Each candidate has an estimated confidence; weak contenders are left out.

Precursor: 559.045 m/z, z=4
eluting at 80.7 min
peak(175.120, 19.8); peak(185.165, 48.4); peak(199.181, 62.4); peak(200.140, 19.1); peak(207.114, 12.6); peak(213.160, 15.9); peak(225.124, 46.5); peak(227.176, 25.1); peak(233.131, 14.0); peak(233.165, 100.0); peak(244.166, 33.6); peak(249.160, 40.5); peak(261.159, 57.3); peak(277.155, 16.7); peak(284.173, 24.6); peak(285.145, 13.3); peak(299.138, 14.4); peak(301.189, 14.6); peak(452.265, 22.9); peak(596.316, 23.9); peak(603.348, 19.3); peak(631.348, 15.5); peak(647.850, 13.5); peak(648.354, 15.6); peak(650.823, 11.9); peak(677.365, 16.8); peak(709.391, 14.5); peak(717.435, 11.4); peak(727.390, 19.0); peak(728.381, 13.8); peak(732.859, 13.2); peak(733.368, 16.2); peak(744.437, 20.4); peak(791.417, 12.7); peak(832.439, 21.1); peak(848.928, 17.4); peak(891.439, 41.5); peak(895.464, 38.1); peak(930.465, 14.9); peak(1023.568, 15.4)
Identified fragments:
| m/z | ion |
|---|---|
| 284.173 | y2 |
| 452.265 | y4 |
| 596.316 | y6 |
| 709.391 | y7 |
| 895.464 | y9 |
| 1023.568 | y10 |
| 727.390 | y14²⁺ |
| 791.417 | y16²⁺ |
| 848.928 | y17²⁺ |
| 930.465 | y18²⁺ |
| 261.159 | b2 |
| 891.439 | b17²⁺ |
| 233.165 | a2 |
| 249.160 | int LY-CO |
| 277.155 | int LY |
Rank 1: IFLYDGATSELKGEIGSPAHK (0.99)
Modifications: none
Elemental formula: C101H157N25O32
Share of listed intensity explained: 47%
Cleavages seen: 11 of 20
Protein: Actin-interacting protein 1 (A0A8R2AI39)
Residues: 213-233
Taxon: Bombyx mori
Residues whose order the peaks leave open: I1-F2, G6-A7, T8-L11, G13-E14, G16-S17, P18-A19, H20-K21

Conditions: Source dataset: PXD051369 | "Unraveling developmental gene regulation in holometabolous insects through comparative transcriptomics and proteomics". The sample was taken from Bombyx mori. Protein cleavage by trypsin. Data were collected with HCD fragmentation on Orbitrap Exploris 480.